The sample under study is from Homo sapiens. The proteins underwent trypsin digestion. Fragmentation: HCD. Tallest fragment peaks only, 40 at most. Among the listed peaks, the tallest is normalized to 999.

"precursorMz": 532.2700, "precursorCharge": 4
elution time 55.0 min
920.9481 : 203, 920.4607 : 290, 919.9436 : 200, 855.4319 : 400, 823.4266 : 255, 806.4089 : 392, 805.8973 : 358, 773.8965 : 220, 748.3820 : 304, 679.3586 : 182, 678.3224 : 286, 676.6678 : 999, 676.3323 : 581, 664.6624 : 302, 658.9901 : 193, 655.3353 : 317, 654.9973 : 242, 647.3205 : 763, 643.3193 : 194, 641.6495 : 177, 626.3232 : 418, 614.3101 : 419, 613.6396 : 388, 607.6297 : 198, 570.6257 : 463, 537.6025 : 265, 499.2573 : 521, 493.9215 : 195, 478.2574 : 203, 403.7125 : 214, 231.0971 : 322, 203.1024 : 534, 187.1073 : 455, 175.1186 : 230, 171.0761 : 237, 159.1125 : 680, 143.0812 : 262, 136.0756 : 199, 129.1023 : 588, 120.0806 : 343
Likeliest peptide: VSTEVDARLSFDKDAM(ox)VAR (prob. 99%)
Formula: C89H148N26O32S; Backbone bonds with an ion: 9 of 18; Protein: Transaldolase (TALDO1, P37837); Residues: 103-121; Organism: Homo sapiens; Observed mass: 2125.051 Da; Order not fixed by the main ion series: A7-D12, D14-A18
Matched peaks:
920.9481 : 203 (unknown), 920.4607 : 290 (unknown), 919.9436 : 200 (unknown), 855.4319 : 400 (y15++), 823.4266 : 255 (unknown), 806.4089 : 392 (y7), 805.8973 : 358 (y14++), 773.8965 : 220 (y14-CH4SO++), 748.3820 : 304 (y13++), 679.3586 : 182 (unknown), 678.3224 : 286 (y6), 676.6678 : 999 (y18+++ isotope), 676.3323 : 581 (y18+++), 664.6624 : 302 (unknown), 658.9901 : 193 (unknown), 655.3353 : 317 (unknown), 654.9973 : 242 (unknown), 647.3205 : 763 (y17+++), 643.3193 : 194 (unknown), 641.6495 : 177 (unknown), 626.3232 : 418 (unknown), 614.3101 : 419 (unknown), 613.6396 : 388 (y16+++), 607.6297 : 198 (unknown), 570.6257 : 463 (y15+++), 537.6025 : 265 (y14+++), 499.2573 : 521 (y13+++), 493.9215 : 195 (unknown), 478.2574 : 203 (unknown), 403.7125 : 214 (y7++), 231.0971 : 322 (int TE), 203.1024 : 534 (int TE-CO), 187.1073 : 455 (b2), 175.1186 : 230 (y1), 171.0761 : 237 (unknown), 159.1125 : 680 (a2), 143.0812 : 262 (unknown), 136.0756 : 199 (unknown), 129.1023 : 588 (unknown), 120.0806 : 343 (imm. F)